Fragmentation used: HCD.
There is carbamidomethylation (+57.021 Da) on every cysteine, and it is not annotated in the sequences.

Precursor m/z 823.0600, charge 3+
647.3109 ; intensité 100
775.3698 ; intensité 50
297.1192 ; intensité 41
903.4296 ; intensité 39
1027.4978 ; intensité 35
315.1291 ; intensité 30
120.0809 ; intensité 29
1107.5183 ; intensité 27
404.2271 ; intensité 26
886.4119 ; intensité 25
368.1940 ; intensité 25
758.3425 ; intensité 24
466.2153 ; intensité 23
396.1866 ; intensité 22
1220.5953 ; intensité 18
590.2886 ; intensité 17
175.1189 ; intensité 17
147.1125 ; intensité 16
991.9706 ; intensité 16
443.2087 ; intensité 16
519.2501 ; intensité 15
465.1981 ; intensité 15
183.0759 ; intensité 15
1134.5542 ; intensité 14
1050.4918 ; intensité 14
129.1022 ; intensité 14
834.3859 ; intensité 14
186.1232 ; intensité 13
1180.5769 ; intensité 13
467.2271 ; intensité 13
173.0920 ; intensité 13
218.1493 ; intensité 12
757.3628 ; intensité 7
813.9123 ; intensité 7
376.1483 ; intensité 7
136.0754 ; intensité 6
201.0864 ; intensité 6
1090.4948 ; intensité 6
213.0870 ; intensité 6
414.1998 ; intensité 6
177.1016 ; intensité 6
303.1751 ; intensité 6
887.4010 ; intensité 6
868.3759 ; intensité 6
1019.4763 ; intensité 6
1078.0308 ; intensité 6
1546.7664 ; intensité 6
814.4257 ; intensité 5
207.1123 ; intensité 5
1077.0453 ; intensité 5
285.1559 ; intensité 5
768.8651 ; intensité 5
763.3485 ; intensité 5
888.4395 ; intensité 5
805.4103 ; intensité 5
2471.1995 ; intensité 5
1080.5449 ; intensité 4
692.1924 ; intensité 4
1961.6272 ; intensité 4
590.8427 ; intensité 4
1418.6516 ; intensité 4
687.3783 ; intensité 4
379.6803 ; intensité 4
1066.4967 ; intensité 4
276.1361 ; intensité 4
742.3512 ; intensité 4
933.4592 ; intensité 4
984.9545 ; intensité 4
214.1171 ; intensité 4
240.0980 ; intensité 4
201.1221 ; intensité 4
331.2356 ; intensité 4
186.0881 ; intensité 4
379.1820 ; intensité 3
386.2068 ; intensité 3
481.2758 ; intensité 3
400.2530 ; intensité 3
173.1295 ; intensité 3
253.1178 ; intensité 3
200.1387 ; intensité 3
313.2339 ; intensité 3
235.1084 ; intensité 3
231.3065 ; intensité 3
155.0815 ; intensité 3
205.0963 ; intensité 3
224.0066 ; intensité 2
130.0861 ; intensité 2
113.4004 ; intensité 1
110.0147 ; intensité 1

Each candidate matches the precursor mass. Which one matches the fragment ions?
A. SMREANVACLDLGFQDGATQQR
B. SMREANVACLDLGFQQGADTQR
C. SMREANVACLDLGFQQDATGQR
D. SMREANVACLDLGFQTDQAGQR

It's B: SMREANVACLDLGFQQGADTQR. Matched b and y ions by option: 7 for A, 11 for B, 8 for C and 7 for D.

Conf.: 99%
Peak annotations:
ion	m/z
y1	175.1189
y2	303.1751
y3	404.2271
y4	519.2501
y5	590.2886
y6	647.3109
y7	775.3698
y8	903.4296
y9	1050.4918
y10	1107.5183
y11	1220.5953
y7-H2O	757.3628
y7-NH3	758.3425
y7-H2O 2+	379.1820
y7-NH3 2+	379.6803
y8-NH3	886.4119
y8-H2O 2+	443.2087
y10-NH3	1090.4948
internal EA-CO	173.0920
internal GF-CO	177.1016
internal EA-H2O	183.0759
internal AN	186.0881
internal NV-CO	186.1232
internal EA	201.0864
internal GF	205.0963
internal NV	214.1171
internal FQ	276.1361
internal ANV	285.1559
internal EAN-H2O	297.1192
internal EAN	315.1291
internal EANV	414.1998
immonium F	120.0809